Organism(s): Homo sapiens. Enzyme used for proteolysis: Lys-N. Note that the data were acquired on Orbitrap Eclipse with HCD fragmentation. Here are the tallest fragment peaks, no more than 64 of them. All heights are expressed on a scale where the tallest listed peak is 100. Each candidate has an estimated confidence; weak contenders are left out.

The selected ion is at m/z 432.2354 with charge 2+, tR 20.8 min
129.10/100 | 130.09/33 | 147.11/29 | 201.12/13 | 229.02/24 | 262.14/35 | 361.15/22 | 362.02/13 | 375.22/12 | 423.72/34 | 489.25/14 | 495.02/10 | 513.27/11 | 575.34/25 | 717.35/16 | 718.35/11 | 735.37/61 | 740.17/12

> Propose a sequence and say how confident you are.
KC(cam)SLIDK
Match confidence: 99%

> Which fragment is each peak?
  147.11 y1
  262.14 y2
  375.22 y3
  575.34 y5
  735.37 y6
  489.25 b4
  717.35 b6
  129.10 y1-H2O
  130.09 y1-NH3
  718.35 y6-NH3
  423.72 prec-NH3^2
  201.12 internal SL
  361.15 internal C(cam)SL

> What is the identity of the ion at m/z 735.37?
It is y6 at m/z 735.37: the last 6 residues (CSLIDK), charge 1+.

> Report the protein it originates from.
CD166 antigen (ALCAM, Q13740), residues 312 to 318.

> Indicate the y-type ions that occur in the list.
y1, y2, y3, y5 and y6.

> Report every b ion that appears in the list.
b4 and b6.